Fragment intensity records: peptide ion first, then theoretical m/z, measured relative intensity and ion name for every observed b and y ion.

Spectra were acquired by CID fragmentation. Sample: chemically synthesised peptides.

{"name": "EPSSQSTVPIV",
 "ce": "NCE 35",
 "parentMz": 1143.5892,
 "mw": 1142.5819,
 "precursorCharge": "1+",
 "mz_values": [529.2253, 616.2573, 717.3050, 816.3734, 1026.5103],
 "intensity_values": [20, 20, 50, 999, 190],
 "annotation": ["b5", "b6", "b7", "b8", "b10"]}

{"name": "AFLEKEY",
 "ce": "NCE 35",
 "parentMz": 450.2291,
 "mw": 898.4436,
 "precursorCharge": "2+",
 "mz_values": [182.0812, 219.1128, 332.1969, 341.1763, 359.6921, 414.7105, 439.2187, 461.2395, 568.2613, 589.3344, 681.3454, 718.3770, 828.4138],
 "intensity_values": [90, 380, 110, 70, 10, 70, 60, 20, 290, 20, 999, 140, 20],
 "annotation": ["y1", "b2", "b3", "y5++", "b6++", "y6++", "y3", "b4", "y4", "b5", "y5", "b6", "y6"]}

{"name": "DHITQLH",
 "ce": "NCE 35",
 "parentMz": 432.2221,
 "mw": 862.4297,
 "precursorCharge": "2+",
 "mz_values": [156.0768, 253.0931, 269.1608, 366.1772, 374.7086, 397.2194, 467.2249, 498.2671, 595.2834, 611.3511, 708.3675],
 "intensity_values": [340, 999, 100, 519, 500, 40, 60, 679, 100, 839, 360],
 "annotation": ["y1", "b2", "y2", "b3", "y6++", "y3", "b4", "y4", "b5", "y5", "b6"]}

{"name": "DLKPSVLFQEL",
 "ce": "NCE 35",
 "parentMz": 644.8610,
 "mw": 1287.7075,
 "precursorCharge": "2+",
 "mz_values": [229.1183, 261.1445, 357.2133, 389.2031, 514.7924, 530.8055, 536.2715, 541.2980, 579.3137, 587.3475, 753.4505, 900.5189, 932.5088, 1028.5775, 1060.6038, 1157.6201],
 "intensity_values": [67, 133, 200, 200, 733, 200, 266, 133, 932, 200, 400, 400, 999, 400, 200, 133],
 "annotation": ["b2", "y2", "b3", "y3", "b9++", "y9++", "y4", "b5", "b10++", "y10++", "b7", "b8", "y8", "b9", "y9", "b10"]}

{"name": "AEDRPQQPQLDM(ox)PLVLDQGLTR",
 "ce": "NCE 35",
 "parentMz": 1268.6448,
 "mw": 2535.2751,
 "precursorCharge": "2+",
 "mz_values": [574.3307, 1014.5942, 1111.6470, 1168.6050, 1233.1263, 1258.6824, 1278.6073, 1962.9590],
 "intensity_values": [409, 45, 363, 272, 45, 272, 999, 454],
 "annotation": ["y5", "y9", "y10", "y20++", "y21++", "y11", "b11", "b17"]}

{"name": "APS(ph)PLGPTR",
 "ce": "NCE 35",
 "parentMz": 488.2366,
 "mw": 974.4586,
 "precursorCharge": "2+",
 "mz_values": [169.0972, 175.1190, 215.6241, 272.1661, 276.1666, 320.6925, 336.0955, 373.2194, 404.1917, 430.2408, 433.1483, 452.7180, 543.3250, 546.2324, 603.2538, 640.3777, 801.3542, 807.3760],
 "intensity_values": [150, 60, 20, 20, 20, 80, 320, 170, 200, 999, 10, 929, 60, 160, 50, 889, 30, 130],
 "annotation": ["b2", "y1", "y4++", "y5++", "y2", "y6++", "b3", "y3", "y7++", "y4", "b4", "y8++", "y5", "b5", "b6", "y6", "b8", "y7"]}

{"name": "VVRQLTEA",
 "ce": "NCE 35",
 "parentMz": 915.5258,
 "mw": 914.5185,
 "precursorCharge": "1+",
 "mz_values": [320.1452, 355.2452, 483.3038, 561.2878, 596.3879, 697.4355, 717.3890, 816.4574, 826.4781],
 "intensity_values": [10, 210, 90, 40, 60, 140, 130, 50, 999],
 "annotation": ["y3", "b3", "b4", "y5", "b5", "b6", "y6", "y7", "b7"]}

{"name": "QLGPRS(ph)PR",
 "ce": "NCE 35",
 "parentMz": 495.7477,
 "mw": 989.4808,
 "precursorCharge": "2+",
 "mz_values": [175.1190, 242.1499, 272.1717, 299.1714, 346.6656, 360.1654, 375.1763, 396.2242, 408.6918, 431.7184, 439.1701, 552.3253, 595.2712, 692.3240, 719.3236, 749.3454, 816.3764, 862.4295],
 "intensity_values": [130, 30, 999, 20, 30, 50, 130, 20, 60, 70, 70, 30, 40, 50, 160, 70, 50, 20],
 "annotation": ["y1", "b2", "y2", "b3", "y5++", "b6++", "y6++", "b4", "b7++", "y7++", "y3", "b5", "y4", "y5", "b6", "y6", "b7", "y7"]}